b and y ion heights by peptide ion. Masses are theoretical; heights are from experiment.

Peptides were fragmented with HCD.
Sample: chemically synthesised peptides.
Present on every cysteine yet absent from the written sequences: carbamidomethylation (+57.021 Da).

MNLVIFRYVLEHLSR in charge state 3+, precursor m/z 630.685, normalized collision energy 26
[246.091, 47] b2
[256.651, 6] y4++
[262.151, 2] y2
[359.175, 29] b3
[375.235, 5] y3
[377.714, 5] y6++
[458.243, 7] b4
[512.294, 10] y4
[519.284, 3] b8++
[586.830, 3] y9++
[641.337, 9] y5
[660.365, 24] y10++
[716.907, 99] y11++
[754.421, 11] y6
[758.411, 2] b12++
[766.441, 100] y12++
[814.953, 2] b13++
[822.983, 87] y13++
[853.489, 3] y7
[880.004, 56] y14++
[1037.560, 2] b8

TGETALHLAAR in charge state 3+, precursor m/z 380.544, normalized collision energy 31
[159.076, 47] b2
[175.119, 65] y1
[246.156, 9] y2
[284.172, 71] y5++
[288.119, 17] b3
[317.193, 44] y3
[340.714, 27] y6++
[376.232, 28] y7++
[426.756, 40] y8++
[430.277, 87] y4
[491.277, 12] y9++
[519.788, 25] y10++
[567.336, 100] y5
[680.420, 39] y6
[751.457, 24] y7
[852.505, 15] y8

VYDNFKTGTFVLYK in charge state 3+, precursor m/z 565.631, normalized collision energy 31
[147.113, 33] y1
[263.139, 18] b2
[310.176, 61] y2
[378.166, 2] b3
[423.260, 29] y3
[522.329, 9] y4
[528.808, 11] y9++
[587.282, 2] b10++
[602.342, 10] y10++
[639.277, 2] b5
[659.364, 25] y11++
[669.397, 8] y5
[716.877, 82] y12++
[770.445, 4] y6
[798.409, 100] y13++
[827.466, 28] y7
[928.514, 67] y8
[1056.609, 24] y9
[1173.557, 8] b10
[1203.677, 6] y10

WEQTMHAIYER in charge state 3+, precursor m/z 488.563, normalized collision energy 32
[175.119, 38] y1
[304.162, 8] y2
[316.129, 7] b2
[394.706, 48] y6++
[444.188, 1] b3
[460.226, 11] y7++
[467.225, 52] y3
[510.750, 19] y8++
[574.779, 8] y9++
[580.309, 56] y4
[639.301, 31] y10++
[651.346, 100] y5
[788.405, 56] y6
[919.445, 17] y7
[1020.493, 18] y8

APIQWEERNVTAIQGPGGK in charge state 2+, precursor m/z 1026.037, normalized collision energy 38
[147.113, 17] y1
[169.097, 25] b2
[204.134, 27] y2
[261.156, 23] y3
[282.181, 7] b3
[358.208, 80] y4
[410.240, 7] b4
[415.230, 100] y5
[543.289, 13] y6
[562.778, 5] b9++
[612.312, 13] b10++
[656.373, 13] y7
[698.354, 5] b12++
[727.410, 4] y8
[1010.505, 6] b8
[1124.548, 6] b9
[1324.664, 6] b11
[1395.702, 20] b12
[1508.786, 8] b13
[1636.844, 8] b14

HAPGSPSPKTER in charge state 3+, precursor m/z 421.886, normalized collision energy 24
[175.119, 3] y1
[209.103, 47] b2
[315.682, 12] y5++
[407.725, 5] y7++
[450.210, 3] b5
[451.241, 7] y8++
[479.751, 3] y9++
[528.278, 100] y10++
[563.796, 17] y11++
[630.357, 11] y5
[634.294, 2] b7
[717.389, 3] y6
[814.442, 7] y7